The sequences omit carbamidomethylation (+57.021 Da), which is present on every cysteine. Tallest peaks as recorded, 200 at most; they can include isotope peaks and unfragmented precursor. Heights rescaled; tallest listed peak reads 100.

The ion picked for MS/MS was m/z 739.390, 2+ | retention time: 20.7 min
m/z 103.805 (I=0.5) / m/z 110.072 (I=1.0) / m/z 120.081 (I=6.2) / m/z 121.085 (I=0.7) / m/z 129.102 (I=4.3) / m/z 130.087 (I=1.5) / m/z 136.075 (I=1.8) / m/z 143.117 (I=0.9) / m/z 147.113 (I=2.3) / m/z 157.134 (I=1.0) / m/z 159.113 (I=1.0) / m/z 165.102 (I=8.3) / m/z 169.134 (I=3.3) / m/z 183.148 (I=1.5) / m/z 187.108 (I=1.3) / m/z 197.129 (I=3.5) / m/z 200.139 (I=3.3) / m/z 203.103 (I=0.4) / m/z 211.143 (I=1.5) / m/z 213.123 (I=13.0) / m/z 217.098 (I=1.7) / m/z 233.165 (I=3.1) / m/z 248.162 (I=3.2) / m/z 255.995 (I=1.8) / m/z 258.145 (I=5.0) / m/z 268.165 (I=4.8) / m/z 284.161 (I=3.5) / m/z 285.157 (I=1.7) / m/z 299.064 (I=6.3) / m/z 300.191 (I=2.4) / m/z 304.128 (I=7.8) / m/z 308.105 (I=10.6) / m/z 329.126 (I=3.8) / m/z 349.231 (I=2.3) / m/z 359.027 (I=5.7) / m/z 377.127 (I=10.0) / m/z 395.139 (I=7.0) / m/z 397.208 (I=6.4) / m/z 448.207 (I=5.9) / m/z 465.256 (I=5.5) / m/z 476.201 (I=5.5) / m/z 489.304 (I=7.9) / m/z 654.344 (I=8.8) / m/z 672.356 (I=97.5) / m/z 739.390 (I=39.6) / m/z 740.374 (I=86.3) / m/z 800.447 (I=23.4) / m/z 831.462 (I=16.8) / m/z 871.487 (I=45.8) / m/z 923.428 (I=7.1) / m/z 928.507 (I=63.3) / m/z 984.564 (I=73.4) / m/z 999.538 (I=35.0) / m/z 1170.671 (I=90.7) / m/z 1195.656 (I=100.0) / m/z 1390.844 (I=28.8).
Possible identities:
1. FCSVIAKPLADEK [99%]
PTMs: only the fixed ones
Formula: C66H108N16O20S
Calculated mass: 1476.7647 Da
Matched intensity: 55%
Bonds covered: 7 of 12
Taxon: Chlamydomonas reinhardtii
Order taken from the database: F1-C2, P8-E12
Annotated peaks: imm(F) 120.08; imm(F) 13C 121.09; y1-H2O 129.10; y1-NH3 130.09; y1 147.11; int SV-CO 159.11; int PL-CO 183.15; int SV 187.11; int AK 200.14; int PL 211.14; y2-H2O 258.15; int SVI 300.19; b2 308.11; b3-H2O 377.13; b3 395.14; int PLAD 397.21; b4-H2O 476.20; y6-H2O 654.34; y6 672.36; p^2 739.39; y7 800.45; y8 871.49; y9 984.56; b9-NH3 999.54; y11 1170.67

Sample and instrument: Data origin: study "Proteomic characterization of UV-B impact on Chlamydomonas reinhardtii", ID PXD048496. Species: Chlamydomonas reinhardtii. Proteolytic enzyme: trypsin. The mass spectrometer was Q Exactive HF.